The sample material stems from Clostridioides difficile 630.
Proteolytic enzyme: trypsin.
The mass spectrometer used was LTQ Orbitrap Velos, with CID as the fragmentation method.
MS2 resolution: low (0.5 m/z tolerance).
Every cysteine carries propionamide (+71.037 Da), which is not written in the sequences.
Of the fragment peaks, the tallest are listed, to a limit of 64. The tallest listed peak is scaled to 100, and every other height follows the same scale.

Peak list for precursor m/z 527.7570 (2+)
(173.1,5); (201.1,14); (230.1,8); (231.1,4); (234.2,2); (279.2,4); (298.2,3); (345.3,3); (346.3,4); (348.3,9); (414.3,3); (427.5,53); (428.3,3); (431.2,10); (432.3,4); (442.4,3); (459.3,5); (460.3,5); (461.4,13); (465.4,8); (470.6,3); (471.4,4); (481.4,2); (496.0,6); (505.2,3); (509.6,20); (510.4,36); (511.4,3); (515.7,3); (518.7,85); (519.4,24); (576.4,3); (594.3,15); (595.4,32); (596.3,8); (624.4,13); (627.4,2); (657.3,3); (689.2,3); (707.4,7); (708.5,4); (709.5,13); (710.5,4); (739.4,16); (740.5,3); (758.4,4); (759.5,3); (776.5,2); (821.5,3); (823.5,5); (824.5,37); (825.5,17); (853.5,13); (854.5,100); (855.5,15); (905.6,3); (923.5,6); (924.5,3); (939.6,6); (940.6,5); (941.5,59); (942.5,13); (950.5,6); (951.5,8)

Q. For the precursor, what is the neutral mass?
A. Evaluating 2 × (m/z − 1.00728) gives 1053.499 Da.

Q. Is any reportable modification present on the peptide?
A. None.

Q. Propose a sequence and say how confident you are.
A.
  ISDDYLNSK 99%

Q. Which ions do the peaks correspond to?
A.
173.1 → a2
201.1 → b2
234.2 → y2
298.2 → b3-H2O
348.3 → y3
431.2 → b4
432.3 → b4 M+1
461.4 → y4
518.7 → precursor-H2O++
576.4 → b5-H2O
594.3 → b5
624.4 → y5
707.4 → b6
708.5 → b6 M+1
739.4 → y6
740.5 → y6 M+1
821.5 → b7
854.5 → y7
855.5 → y7 M+1
923.5 → y8-H2O
941.5 → y8
942.5 → y8 M+1